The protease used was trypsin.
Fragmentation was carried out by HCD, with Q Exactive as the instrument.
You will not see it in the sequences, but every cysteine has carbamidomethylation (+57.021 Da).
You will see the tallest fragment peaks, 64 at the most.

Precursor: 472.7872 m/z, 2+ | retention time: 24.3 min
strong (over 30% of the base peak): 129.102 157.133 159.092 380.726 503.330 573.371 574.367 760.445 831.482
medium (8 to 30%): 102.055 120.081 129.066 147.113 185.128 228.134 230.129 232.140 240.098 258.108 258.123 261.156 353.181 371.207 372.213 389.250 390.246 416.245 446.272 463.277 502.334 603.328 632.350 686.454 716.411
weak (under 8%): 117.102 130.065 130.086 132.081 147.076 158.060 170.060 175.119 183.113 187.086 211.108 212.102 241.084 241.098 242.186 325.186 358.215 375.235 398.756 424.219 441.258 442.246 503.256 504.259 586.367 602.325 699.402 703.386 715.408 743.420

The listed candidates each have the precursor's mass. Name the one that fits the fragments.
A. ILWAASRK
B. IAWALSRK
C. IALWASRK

IAWALSRK (B). How many b and y ions match? 4 for A, 11 for B and 7 for C.

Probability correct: 0.99
Peak labels: y5 = 574.367, y6 = 760.445, immonium W = 159.092, y4 = 503.330, y7 = 831.482, y6++ = 380.726, a2 = 157.133, y1-H2O = 129.102, b2 = 185.128, y6-NH3++ = 372.213, y7++ = 416.245, int. AW = 258.123, y3 = 390.246, int. AW-CO = 230.129, y1 = 147.113, b3 = 371.207, y1-NH3 = 130.086, b4 = 442.246, y6-NH3 = 743.420